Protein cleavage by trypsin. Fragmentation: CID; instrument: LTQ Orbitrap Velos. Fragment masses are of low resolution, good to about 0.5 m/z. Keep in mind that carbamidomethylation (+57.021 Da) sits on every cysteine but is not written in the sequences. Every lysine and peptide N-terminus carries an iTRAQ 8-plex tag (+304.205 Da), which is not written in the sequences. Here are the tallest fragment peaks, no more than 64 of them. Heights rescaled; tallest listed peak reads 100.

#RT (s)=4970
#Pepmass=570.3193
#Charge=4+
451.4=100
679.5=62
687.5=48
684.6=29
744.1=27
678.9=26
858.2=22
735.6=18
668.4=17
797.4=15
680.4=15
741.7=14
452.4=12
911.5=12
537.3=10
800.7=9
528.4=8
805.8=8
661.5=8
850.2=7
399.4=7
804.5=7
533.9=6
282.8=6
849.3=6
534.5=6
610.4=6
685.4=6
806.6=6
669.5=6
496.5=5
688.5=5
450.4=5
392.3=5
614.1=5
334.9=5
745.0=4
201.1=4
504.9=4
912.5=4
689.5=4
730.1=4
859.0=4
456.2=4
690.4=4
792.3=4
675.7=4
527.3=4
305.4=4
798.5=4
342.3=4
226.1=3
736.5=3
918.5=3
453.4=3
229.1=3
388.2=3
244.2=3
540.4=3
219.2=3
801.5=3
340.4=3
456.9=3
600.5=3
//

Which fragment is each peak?
451.4 is y1, 679.5 is y3, 600.5 is y7^2, 684.6 is y9^2, 741.7 is y10^2, 392.3 is b1, 668.4 is b3, 797.4 is b4, 911.5 is b5, 687.5 is b9^2, 744.1 is b10^2, 800.7 is b11^2, 858.2 is b12^2, 661.5 is y3-18, 537.3 is b2-18, 452.4 is y1 13C, 669.5 is b3 13C, 680.4 is y3 13C, 798.5 is b4 13C, 912.5 is b5 13C

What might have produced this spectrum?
{"SYLENPAFM(+15.99)LLDLK": "99%"}

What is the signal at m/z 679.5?
For m/z 679.5, the assignment is y3: the last 3 residues (DLK), charge 1+.

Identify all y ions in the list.
y1, y3, y7, y9 and y10.

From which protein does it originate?
Dihydrolipoamide acetyltransferase component of pyruvate dehydrogenase complex (Dbt, F7EMY8, Rattus norvegicus), residues 469 to 482.

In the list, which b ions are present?
b1, b3, b4, b5, b9, b10, b11 and b12.